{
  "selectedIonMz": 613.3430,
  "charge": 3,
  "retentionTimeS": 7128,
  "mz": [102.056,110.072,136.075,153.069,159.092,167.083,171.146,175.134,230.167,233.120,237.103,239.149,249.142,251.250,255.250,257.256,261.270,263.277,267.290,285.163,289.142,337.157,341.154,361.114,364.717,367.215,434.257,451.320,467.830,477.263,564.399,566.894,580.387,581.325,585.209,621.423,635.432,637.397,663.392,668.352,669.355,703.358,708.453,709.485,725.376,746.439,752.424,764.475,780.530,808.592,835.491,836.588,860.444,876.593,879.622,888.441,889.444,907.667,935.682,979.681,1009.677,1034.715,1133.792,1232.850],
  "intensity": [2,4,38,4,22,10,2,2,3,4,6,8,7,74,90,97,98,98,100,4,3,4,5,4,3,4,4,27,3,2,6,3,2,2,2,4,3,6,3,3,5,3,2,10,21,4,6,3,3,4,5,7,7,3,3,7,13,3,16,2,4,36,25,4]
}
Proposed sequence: [TMTpro]-EFSGYIESGLK[TMTpro]
Match confidence: 90%
Modifications: a TMTpro tag on the N-terminus and a TMTpro tag on K11; Theoretical neutral mass: 1837.0119 Da; Precursor mass error: -2.5 ppm; Intensity explained: 13%; Backbone bonds with an ion: 9 of 10; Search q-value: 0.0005; Observed mass: 1837.007 Da
Marked peaks:
102.056,Imm-E
136.075,Imm-Y
434.257,b1
451.320,y1
564.399,y2
581.325,b2
621.423,y3
668.352,b3
708.453,y4
725.376,b4
860.444,a5
888.441,b5

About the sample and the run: The material is from Cricetulus griseus. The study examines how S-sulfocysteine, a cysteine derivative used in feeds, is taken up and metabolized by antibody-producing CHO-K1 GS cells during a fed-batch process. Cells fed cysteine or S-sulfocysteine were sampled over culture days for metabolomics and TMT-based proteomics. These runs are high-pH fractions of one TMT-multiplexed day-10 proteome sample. Sample conditions: run type: fraction series; strain: CHO-K1 GS; material: cells; extract: tryptic peptides, high pH reversed-phase fraction; fraction: fraction 3. Digested with trypsin. Run on timsTOF Pro.